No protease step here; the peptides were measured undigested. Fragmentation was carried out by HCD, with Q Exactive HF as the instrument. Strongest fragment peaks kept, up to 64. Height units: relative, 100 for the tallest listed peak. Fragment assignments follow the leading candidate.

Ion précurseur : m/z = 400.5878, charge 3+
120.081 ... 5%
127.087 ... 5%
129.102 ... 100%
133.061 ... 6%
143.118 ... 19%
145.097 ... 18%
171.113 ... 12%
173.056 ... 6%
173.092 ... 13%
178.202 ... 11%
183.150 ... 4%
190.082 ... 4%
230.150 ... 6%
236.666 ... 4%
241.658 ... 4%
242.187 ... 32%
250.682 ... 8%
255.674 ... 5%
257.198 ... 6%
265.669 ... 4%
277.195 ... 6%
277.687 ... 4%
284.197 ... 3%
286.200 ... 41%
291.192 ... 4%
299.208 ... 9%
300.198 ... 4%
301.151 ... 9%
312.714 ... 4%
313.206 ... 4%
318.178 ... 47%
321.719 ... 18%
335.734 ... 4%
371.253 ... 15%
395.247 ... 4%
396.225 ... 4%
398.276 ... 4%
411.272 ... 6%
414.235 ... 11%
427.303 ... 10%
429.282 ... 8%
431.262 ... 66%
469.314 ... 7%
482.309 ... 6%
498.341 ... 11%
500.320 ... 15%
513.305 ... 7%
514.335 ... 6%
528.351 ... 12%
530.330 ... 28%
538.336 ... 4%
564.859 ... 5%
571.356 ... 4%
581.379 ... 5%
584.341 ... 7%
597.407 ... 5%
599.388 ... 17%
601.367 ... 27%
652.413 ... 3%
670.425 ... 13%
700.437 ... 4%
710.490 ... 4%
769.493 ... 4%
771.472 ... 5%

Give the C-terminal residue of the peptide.
It is asparagine (N).

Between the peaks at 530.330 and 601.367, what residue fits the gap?
Peak-to-peak difference 71.037; matches alanine (A), residue mass 71.037.

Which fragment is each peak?
133.061 y1 +N
190.082 y2 +G
318.178 y3 +K
431.262 y4 +L
530.330 y5 +V
265.669 y5^2+
601.367 y6 +A
700.437 y7 +V
771.472 y8 +A
514.335 y10^2+ +KK
564.859 y11^2+ +T
173.092 b2 +AT
429.282 b4 +KK
500.320 b5 +A
599.388 b6 +V
300.198 b6^2+
670.425 b7 +A
769.493 b8 +V
173.056 y2-NH3
301.151 y3-NH3
414.235 y4-NH3
513.305 y5-NH3
584.341 y6-NH3
411.272 b4-H2O
482.309 b5-H2O
241.658 b5-H2O^2+
581.379 b6-H2O
291.192 b6-H2O^2+
652.413 b7-H2O
145.097 a2
143.118 int. AV-CO
171.113 int. AV
230.150 int. TK
242.187 int. LK
257.198 int. KK
284.197 int. AVL
299.208 int. KAV
398.276 int. VLKG
427.303 int. KKAV

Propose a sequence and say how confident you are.
ATKKAVAVLKGN
Probability correct: 99%

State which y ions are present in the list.
y1, y2, y3, y4, y5, y6, y7, y8, y10 and y11.

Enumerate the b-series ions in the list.
b2, b4, b5, b6, b7 and b8.